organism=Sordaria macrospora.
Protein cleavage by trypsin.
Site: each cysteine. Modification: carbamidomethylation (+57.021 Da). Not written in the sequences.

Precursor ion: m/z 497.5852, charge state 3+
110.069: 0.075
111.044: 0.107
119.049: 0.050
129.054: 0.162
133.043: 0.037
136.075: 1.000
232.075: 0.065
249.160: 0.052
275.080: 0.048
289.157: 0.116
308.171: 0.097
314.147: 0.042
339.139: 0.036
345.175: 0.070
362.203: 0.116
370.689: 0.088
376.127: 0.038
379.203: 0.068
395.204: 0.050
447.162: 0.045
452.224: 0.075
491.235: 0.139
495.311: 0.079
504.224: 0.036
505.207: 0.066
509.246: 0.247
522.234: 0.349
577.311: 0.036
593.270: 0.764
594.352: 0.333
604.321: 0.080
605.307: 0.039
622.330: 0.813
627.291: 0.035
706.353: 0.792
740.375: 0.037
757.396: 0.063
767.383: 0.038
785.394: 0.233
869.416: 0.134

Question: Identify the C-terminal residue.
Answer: Lysine, symbol K.

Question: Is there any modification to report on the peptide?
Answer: No modifications to list.

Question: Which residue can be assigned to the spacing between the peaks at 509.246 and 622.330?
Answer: A gap of 113.084 fits leucine or isoleucine (L/I), residue mass 113.084.

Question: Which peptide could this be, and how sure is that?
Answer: {"AVHSNLYLACNTK": "99%"}

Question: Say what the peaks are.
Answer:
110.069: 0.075 immonium H
111.044: 0.107 unknown
119.049: 0.050 unknown
129.054: 0.162 unknown
133.043: 0.037 immonium C(cam)
136.075: 1.000 immonium Y
232.075: 0.065 internal-AC
249.160: 0.052 unknown
275.080: 0.048 internal-CN
289.157: 0.116 unknown
308.171: 0.097 b3
314.147: 0.042 unknown
339.139: 0.036 internal-HSN
345.175: 0.070 y3-NH3
362.203: 0.116 y3
370.689: 0.088 unknown
376.127: 0.038 internal-CNT
379.203: 0.068 unknown
395.204: 0.050 b4
447.162: 0.045 internal-ACNT
452.224: 0.075 internal-HSNL
491.235: 0.139 b5-H2O
495.311: 0.079 unknown
504.224: 0.036 y4-H2O
505.207: 0.066 y4-NH3
509.246: 0.247 b5
522.234: 0.349 y4
577.311: 0.036 unknown
593.270: 0.764 y5
594.352: 0.333 unknown
604.321: 0.080 b6-H2O
605.307: 0.039 b6-NH3
622.330: 0.813 b6
627.291: 0.035 unknown
706.353: 0.792 y6
740.375: 0.037 unknown
757.396: 0.063 a7
767.383: 0.038 b7-H2O
785.394: 0.233 b7
869.416: 0.134 y7

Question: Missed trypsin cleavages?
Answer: Missed cleavages: none.

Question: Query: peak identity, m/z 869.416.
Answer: m/z 869.416 = y7; the last 7 residues (YLACNTK), charge 1+.

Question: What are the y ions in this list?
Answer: y3, y4, y5, y6 and y7.